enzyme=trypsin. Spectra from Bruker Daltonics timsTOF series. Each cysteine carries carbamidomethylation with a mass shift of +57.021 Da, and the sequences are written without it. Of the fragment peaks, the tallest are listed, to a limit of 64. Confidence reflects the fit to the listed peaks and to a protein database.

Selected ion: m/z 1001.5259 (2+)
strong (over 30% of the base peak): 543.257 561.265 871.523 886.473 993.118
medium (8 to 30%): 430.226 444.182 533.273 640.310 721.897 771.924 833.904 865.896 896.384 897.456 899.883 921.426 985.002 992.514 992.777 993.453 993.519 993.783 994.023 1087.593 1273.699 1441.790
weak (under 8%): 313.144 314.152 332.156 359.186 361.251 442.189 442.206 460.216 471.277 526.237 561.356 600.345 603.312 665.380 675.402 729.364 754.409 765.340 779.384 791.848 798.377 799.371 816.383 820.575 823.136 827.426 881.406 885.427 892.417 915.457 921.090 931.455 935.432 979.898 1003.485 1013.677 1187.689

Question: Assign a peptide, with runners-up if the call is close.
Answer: VMTQTPASVSEPVGGTVTIK, probability 99%

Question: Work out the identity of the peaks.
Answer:
b3-H2O 314.152
y3 361.251
b4-H2O 442.206
b4 460.216
a5 533.273
b5-H2O 543.257
b5 561.265
y5 561.356
b6-H2O 640.310
y7 675.402
b7 729.364
y16++ 771.924
b8-H2O 798.377
b8-NH3 799.371
b8 816.383
y17-NH3++ 827.426
y9 871.523
y18++ 886.473
b9-H2O 897.456
b9 915.457
prec-H2O++ 992.514
y11 1087.593
y13 1273.699
y15 1441.790

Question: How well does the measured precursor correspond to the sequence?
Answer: The calculated m/z comes out at 1001.5299, for an error of -4.0 ppm.

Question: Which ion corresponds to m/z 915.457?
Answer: The identity of the m/z 915.457 peak is b9: the first 9 residues (VMTQTPASV), charge 1+.